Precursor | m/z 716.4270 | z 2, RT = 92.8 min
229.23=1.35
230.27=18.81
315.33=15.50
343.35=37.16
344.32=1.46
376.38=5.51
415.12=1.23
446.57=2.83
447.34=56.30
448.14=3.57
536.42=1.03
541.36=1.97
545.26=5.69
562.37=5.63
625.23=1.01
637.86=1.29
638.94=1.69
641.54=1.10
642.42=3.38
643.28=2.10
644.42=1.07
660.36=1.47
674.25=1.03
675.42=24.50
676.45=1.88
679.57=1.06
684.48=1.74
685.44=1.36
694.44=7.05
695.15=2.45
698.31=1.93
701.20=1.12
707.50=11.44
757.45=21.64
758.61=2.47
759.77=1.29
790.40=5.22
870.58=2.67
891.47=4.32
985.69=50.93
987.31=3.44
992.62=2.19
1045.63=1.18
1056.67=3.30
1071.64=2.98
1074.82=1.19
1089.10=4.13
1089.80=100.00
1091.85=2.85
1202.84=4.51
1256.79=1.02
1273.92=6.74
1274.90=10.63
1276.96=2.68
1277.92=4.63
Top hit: [TMT6plex]-LPTTDLDAK[TMT6plex]
P(correct): 99%
Modifications: a TMT 6/10/11-plex tag on the N-terminus and a TMT 6/10/11-plex tag on K9
Molecular formula: C58[13C]8H112N12[15N]2O20
Observed mass: 1430.839 Da
Residues the ladder does not order: none
Fragment annotation: {"315.33": "a1", "343.35": "b1", "376.38": "y1", "446.57": "y6++", "447.34": "y2", "448.14": "y2 iso1", "562.37": "y3", "642.42": "b4", "675.42": "y4", "676.45": "y4 iso1", "707.50": "p-H2O++", "757.45": "b5", "758.61": "b5 iso1", "790.40": "y5", "870.58": "b6", "891.47": "y6", "985.69": "b7", "992.62": "y7", "1056.67": "b8", "1071.64": "y8-H2O", "1089.80": "y8"}

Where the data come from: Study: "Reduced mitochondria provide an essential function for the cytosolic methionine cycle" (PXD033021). Taxon: Paratrimastix pyriformis. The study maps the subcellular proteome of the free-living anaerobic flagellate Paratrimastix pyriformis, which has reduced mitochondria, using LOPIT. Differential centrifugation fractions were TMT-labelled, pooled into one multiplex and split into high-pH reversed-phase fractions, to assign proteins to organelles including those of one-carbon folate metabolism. Sample conditions: material: cells; tmt channels: differential centrifugation subcellular fractions (LOPIT). The sample was digested using trypsin. Run on Orbitrap Fusion, fragmented with CID. Fragment m/z values are accurate only to about 0.5.